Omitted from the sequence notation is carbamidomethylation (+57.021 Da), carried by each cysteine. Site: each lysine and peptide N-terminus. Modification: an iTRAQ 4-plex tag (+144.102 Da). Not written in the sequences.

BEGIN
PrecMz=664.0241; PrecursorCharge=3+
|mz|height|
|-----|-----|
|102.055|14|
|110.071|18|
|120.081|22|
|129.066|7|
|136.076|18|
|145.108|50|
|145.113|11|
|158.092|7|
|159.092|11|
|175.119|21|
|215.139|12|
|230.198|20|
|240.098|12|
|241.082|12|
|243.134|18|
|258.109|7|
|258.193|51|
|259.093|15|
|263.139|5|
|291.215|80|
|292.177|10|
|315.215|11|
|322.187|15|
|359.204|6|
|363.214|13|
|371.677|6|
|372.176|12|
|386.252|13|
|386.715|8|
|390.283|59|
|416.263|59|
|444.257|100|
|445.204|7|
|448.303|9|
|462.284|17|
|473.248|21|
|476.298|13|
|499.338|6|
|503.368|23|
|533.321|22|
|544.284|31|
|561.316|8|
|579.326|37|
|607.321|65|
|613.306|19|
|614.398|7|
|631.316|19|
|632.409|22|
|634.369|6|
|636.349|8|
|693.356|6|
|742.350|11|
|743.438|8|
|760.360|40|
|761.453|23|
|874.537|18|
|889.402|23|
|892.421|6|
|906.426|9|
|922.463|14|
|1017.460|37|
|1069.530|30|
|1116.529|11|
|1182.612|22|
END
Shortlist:
1. DVNASEEQVLEEIVK (secure, 99%)
PTMs: only the fixed ones
Chemical formula: C80[13C]6H144N20[15N]2O31
Calculated mass: 1989.0510 Da
Matched intensity: 40%
Backbone bonds with an ion: 13 of 14
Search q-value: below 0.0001
Taxon: Mus musculus
Residues whose order the peaks leave open: D1-V2
Assignments:
m/z 102.055: imm E
m/z 145.108: tag ion
m/z 291.215: y1+
m/z 359.204: b2+
m/z 372.176: internal LEE
m/z 390.283: y2+
m/z 473.248: b3+
m/z 503.368: y3+
m/z 544.284: b4+
m/z 613.306: b5-H2O+
m/z 614.398: y4-H2O+
m/z 631.316: b5+
m/z 632.409: y4+
m/z 742.350: b6-H2O+
m/z 743.438: y5-H2O+
m/z 760.360: b6+
m/z 761.453: y5+
m/z 874.537: y6+
m/z 889.402: b7+
m/z 1017.460: b8+
m/z 1116.529: b9+

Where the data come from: The biological material was derived from Mus musculus. Sample conditions: material: sperm; itraq mix: Cmtm4 knockout and wild type. Proteins were digested with trypsin. What were the spectra measured on? Q Exactive.